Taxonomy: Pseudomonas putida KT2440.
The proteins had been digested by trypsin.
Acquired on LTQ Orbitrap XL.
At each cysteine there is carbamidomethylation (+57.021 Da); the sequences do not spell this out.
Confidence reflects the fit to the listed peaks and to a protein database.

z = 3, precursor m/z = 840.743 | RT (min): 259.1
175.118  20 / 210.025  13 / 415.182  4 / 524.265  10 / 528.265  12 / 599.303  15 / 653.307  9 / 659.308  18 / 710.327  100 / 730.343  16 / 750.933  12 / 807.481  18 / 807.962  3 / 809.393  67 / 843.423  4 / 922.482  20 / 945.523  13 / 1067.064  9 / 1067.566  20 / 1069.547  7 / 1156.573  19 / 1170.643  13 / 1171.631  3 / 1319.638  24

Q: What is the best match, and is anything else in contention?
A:
1. ADVELM[Oxidation]AINEVYSFLVGEAFMR, 99%

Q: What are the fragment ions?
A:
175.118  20 y1+ / 210.025  13 ? / 415.182  4 b4+ / 524.265  10 y4+ / 528.265  12 b5+ / 599.303  15 ? / 653.307  9 y5+ / 659.308  18 ? / 710.327  100 y6+ / 730.343  16 ? / 750.933  12 ? / 807.481  18 ? / 807.962  3 ? / 809.393  67 y7+ / 843.423  4 ? / 922.482  20 y8+ / 945.523  13 ? / 1067.064  9 ? / 1067.566  20 ? / 1069.547  7 y9+ / 1156.573  19 y10+ / 1170.643  13 ? / 1171.631  3 ? / 1319.638  24 y11+

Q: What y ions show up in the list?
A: y1, y4, y5, y6, y7, y8, y9, y10 and y11.